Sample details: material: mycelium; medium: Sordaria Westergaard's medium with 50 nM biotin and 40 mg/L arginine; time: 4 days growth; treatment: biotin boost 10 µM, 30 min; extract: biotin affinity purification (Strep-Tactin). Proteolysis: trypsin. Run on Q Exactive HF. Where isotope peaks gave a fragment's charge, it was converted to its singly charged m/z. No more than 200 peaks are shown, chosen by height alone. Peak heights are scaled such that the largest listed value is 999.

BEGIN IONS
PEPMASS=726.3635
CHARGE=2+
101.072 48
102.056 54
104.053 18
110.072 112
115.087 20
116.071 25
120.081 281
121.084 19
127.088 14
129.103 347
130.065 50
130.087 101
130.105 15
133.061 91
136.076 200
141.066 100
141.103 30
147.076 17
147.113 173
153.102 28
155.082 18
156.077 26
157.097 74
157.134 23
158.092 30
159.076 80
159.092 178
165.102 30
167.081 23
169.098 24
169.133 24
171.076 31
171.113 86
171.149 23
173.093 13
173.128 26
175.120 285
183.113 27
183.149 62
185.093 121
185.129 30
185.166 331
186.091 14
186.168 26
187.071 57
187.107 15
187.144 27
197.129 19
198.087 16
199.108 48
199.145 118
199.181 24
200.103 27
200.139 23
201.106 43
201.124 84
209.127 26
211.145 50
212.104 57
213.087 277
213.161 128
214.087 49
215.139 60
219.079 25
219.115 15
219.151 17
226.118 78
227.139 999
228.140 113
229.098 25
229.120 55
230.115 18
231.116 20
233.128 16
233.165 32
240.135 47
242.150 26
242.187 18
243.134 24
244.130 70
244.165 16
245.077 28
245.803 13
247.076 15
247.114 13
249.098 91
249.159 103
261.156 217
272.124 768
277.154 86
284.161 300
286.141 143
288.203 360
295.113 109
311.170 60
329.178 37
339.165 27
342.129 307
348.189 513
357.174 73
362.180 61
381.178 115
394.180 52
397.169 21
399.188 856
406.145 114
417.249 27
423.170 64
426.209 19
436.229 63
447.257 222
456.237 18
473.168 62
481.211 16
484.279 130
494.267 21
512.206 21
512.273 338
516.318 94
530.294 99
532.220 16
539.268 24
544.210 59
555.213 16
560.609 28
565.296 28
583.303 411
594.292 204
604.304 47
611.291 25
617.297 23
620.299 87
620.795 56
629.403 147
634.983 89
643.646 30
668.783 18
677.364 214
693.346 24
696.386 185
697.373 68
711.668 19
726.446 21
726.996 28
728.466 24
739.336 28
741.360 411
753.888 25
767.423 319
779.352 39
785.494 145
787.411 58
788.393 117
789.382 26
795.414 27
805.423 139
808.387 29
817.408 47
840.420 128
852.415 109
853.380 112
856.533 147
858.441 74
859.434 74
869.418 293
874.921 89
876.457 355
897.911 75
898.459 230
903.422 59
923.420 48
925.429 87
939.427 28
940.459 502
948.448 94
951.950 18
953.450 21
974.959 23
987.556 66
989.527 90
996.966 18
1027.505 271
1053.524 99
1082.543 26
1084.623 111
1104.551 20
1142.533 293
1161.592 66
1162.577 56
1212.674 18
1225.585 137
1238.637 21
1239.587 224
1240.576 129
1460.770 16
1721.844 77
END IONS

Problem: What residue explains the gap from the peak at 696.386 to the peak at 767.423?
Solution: Measured gap 71.037 versus residue mass 71.037: a match to alanine (A).

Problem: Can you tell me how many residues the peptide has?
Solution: 12 residues long.

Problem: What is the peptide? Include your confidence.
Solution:
  LVPDEMALFNFR (90%)

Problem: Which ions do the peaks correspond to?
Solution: imm. E = 102.056, imm. M = 104.053, imm. F = 120.081, imm. F M+1 = 121.084, y1-NH3 = 158.092, y1 = 175.120, a2 = 185.166, a2 M+1 = 186.168, b2 = 213.161, y3 = 436.229, y4 = 583.303, y10-H2O++ = 611.291, y10++ = 620.299, y10++ M+1 = 620.795, y5 = 696.386, y6 = 767.423, y7 = 898.459, y8 = 1027.505, y9 = 1142.533, y10 = 1239.587

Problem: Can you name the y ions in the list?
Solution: y1, y3, y4, y5, y6, y7, y8, y9 and y10.

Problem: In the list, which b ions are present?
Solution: b2.